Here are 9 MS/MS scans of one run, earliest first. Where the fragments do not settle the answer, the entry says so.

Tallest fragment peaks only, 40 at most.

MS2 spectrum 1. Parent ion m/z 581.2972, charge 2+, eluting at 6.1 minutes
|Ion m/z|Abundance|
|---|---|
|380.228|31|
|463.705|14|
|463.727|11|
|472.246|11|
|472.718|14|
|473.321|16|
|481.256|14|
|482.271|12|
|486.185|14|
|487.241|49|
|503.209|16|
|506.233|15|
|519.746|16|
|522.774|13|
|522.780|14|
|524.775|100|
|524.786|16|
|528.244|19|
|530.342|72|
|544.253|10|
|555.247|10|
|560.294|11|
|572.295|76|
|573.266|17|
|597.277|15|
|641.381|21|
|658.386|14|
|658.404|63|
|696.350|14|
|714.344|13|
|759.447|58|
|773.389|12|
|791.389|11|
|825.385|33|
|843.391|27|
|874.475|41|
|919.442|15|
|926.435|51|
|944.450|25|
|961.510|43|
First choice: [Acetyl]-ASSDTQGKRVA [99%]
Mods: acetylation on the N-terminus; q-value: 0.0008
Peak annotations: 524.775 = y10(2+); 572.295 = prec-18(2+); 530.342 = y5; 658.404 = y6; 759.447 = y7; 487.241 = b9(2+); 961.510 = y9; 874.475 = y8; 380.228 = y7(2+); 641.381 = y6-17; 473.321 = y4; 481.256 = y9(2+); 486.185 = b5-18; 472.246 = y9-18(2+)

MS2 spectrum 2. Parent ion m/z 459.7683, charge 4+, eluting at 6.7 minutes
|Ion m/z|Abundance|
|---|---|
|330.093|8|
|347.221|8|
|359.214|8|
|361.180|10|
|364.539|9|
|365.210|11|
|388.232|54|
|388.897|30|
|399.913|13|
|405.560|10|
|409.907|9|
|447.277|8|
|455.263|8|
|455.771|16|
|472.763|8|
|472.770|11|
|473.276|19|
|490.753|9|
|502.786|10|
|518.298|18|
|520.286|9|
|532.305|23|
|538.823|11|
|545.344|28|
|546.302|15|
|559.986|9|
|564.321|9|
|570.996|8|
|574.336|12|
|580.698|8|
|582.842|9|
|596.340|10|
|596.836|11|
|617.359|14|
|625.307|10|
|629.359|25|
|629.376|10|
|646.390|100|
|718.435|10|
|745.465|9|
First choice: SGKRKSGKDFVTERLK [90%]
Mods: none; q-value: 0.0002
Peak annotations: 646.390 = y5; 545.344 = y4; 629.359 = y5-17; 546.302 = b10(2+); 596.836 = y10(2+); 472.770 = b9(2+); 745.465 = y6; 364.539 = b10(3+); 455.263 = prec-18(4+)

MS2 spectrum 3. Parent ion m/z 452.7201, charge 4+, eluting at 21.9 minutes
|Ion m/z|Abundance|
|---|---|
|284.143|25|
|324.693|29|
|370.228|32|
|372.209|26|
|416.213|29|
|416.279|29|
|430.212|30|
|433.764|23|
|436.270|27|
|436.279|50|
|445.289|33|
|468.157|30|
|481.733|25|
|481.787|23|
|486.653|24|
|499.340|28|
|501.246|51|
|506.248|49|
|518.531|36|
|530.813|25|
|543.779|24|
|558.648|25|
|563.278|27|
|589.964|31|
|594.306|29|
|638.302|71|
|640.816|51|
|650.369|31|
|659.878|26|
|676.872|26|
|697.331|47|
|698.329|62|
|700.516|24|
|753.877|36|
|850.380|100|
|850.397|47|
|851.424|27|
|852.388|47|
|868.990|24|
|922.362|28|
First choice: GM[Oxidation]PINGPFKPDHYRY [90%]
Mods: oxidation on M2; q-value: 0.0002
Peak annotations: 850.380 = y6; 638.302 = y4; 501.246 = y3; 697.331 = y11(2+); 753.877 = y12(2+); 563.278 = y8(2+)

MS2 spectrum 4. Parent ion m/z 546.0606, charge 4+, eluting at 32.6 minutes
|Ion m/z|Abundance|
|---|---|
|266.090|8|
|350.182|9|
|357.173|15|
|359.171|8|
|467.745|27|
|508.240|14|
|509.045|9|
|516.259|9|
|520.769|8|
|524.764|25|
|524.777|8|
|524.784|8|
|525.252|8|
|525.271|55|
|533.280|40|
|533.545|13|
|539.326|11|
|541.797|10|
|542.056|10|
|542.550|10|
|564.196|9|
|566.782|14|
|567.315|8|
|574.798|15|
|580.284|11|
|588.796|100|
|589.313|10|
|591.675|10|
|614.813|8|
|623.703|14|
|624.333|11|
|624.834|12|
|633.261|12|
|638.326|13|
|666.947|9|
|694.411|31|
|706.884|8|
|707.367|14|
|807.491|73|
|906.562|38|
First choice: ARRTNSTFNQVVLKRLFM [90%]
Mods: none; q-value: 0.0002
Peak annotations: 588.796 = b10(2+); 807.491 = y6; 906.562 = y7; 694.411 = y5; 467.745 = b8(2+); 524.764 = b9(2+); 638.326 = b11(2+); 580.284 = b10-17(2+); 541.797 = prec-17(4+); 516.259 = b9-17(2+); 350.182 = b9(3+)

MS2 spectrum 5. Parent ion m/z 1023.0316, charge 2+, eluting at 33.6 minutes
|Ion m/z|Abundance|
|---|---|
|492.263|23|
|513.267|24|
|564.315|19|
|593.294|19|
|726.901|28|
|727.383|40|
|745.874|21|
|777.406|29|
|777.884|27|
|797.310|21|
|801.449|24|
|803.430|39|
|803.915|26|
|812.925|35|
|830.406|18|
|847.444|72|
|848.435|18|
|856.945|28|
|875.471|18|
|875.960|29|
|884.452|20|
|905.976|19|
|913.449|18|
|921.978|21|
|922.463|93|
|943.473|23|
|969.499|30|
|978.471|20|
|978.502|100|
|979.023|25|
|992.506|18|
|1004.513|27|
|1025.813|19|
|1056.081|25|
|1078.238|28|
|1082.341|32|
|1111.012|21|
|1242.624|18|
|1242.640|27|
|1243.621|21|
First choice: APQPAVHVQGQEPLTASMLA [90%]
Mods: none; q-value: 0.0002
Peak annotations: 978.502 = b19(2+); 847.444 = b17-18(2+); 803.430 = y8; 812.925 = b16(2+); 969.499 = b19-18(2+); 777.406 = b15(2+); 803.915 = b16-18(2+); 1243.621 = b12+i; 593.294 = y6; 564.315 = b6; 913.449 = b18-17(2+); 1242.624 = b12

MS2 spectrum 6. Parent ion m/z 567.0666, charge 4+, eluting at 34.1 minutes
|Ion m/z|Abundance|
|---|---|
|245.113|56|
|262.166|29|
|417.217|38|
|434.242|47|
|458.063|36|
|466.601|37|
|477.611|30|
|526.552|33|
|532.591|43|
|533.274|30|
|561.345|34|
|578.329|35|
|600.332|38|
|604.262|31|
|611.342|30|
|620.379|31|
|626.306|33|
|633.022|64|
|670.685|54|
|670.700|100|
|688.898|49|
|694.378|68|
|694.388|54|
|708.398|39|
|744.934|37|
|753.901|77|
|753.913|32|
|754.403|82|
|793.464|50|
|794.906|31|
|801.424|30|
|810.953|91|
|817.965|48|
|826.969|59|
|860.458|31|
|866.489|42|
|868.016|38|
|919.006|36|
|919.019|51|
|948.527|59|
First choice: ALANYILFKGKWKKPFDPE [90%]
Mods: none; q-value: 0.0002
Peak annotations: 670.700 = y16(3+); 694.378 = y17(3+); 948.527 = y15(2+); 245.113 = y2; 578.329 = y14(3+); 753.913 = y12(2+); 604.262 = y5; 860.458 = y7; 533.274 = b5

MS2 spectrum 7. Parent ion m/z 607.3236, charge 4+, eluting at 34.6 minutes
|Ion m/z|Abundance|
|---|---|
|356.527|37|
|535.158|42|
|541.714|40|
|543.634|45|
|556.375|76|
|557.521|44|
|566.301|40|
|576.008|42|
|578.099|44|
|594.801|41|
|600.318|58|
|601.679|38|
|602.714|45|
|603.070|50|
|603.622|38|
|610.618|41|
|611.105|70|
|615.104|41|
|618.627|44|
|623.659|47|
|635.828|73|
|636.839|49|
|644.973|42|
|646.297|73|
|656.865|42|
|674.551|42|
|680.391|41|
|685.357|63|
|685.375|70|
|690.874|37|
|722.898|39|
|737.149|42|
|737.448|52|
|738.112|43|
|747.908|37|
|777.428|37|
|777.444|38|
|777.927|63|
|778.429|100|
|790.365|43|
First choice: QQQFNVQALVAVGDHASKQMVK [60%]
Peak annotations: 778.429 = y15(2+)+2i; 635.828 = y12(2+); 646.297 = b5; 685.375 = y13(2+); 777.927 = y15(2+)+i; 600.318 = y11(2+); 603.070 = prec-17(4+); 777.428 = y15(2+)

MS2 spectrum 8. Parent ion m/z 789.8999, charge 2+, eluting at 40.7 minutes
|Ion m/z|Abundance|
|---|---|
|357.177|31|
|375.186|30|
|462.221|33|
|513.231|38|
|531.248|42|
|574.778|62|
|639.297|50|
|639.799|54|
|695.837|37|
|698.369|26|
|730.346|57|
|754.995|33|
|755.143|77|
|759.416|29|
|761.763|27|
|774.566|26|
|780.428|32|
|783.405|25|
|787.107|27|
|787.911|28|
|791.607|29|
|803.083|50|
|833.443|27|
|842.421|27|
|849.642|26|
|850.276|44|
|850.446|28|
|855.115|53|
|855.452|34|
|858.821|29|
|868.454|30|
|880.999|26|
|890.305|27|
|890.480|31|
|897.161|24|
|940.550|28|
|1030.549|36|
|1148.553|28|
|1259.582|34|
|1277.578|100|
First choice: TSSVSSPSSGSLAELLG [90%]
Mods: none; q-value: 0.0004
Peak annotations: 1277.578 = b14; 531.248 = b6-18; 1030.549 = y11; 1259.582 = b14-18; 462.221 = b5; 357.177 = b4-18; 375.186 = b4; 759.416 = y8; 1148.553 = b13

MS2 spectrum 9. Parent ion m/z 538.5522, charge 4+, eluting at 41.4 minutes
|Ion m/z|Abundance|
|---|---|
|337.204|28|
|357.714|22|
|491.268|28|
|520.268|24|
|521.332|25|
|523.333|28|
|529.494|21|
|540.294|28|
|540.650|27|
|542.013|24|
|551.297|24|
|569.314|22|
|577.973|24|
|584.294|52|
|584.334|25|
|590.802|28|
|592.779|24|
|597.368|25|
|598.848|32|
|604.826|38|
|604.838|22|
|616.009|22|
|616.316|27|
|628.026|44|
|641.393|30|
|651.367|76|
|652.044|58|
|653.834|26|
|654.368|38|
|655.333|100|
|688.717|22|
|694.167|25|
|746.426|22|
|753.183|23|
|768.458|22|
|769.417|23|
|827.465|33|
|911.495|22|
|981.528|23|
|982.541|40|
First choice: AQAAFQKVVAGVAAALAHKYH [90%]
Mods: none; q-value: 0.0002
Peak annotations: 655.333 = y5; 651.367 = y19(3+); 584.294 = y4; 604.826 = y12(2+); 654.368 = y13(2+); 491.268 = y9(2+); 981.528 = y9; 569.314 = y11(2+)

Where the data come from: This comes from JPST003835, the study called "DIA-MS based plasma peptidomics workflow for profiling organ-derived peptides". Sample: Mus musculus. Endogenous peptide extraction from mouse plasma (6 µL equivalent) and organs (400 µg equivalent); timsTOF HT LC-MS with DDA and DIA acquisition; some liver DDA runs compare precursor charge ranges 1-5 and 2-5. Sample conditions: material: liver; extract: endogenous peptide extract. Note that the peptides were measured with no protease digestion. Instrument of acquisition: timsTOF HT.